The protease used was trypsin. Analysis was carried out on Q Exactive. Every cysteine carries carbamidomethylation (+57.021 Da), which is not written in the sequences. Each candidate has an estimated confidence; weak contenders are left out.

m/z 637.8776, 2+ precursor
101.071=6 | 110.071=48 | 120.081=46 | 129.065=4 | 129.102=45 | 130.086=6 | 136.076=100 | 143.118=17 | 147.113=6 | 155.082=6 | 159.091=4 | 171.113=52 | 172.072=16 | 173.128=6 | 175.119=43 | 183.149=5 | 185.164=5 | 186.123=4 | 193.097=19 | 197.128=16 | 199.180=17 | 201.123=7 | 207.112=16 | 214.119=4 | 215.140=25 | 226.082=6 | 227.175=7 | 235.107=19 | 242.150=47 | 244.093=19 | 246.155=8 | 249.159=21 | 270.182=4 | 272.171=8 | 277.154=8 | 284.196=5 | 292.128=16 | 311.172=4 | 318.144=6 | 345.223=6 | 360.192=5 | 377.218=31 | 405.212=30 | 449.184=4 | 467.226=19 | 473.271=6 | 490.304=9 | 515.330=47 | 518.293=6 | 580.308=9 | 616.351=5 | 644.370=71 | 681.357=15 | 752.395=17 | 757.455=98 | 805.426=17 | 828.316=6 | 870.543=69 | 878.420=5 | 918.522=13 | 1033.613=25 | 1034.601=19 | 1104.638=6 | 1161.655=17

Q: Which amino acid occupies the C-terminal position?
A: Arginine (R)

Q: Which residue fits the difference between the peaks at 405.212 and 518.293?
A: Observed difference: 113.081. Matching residue: leucine or isoleucine (L/I). Residue mass: 113.084.

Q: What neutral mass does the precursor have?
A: First m/z − 1.00728, then × 2: 1273.741 Da.

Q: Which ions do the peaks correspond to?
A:
int. GA-CO: 101.071
int. GA: 129.065
imm Y: 136.076
a2: 143.118
b2: 171.113
y1: 175.119
int. LL-CO: 199.180
int. AY-CO: 207.112
int. LL: 227.175
int. AY: 235.107
b3: 242.150
y2: 246.155
int. YL-CO: 249.159
int. GLV: 270.182
int. YL: 277.154
int. LVA: 284.196
int. GAY: 292.128
y3: 345.223
a4: 377.218
b4: 405.212
a5: 490.304
y5: 515.330
b5: 518.293
y6: 644.370
y7: 757.455
y8: 870.543
y10: 1104.638
y11: 1161.655

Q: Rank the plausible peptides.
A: LGAYLLEGLVAR, probability 0.99

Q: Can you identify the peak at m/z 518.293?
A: Ion: b5. m/z: 518.293. Corresponds to the first 5 residues (LGAYL), charge 1+.

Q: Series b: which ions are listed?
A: b2, b3, b4 and b5.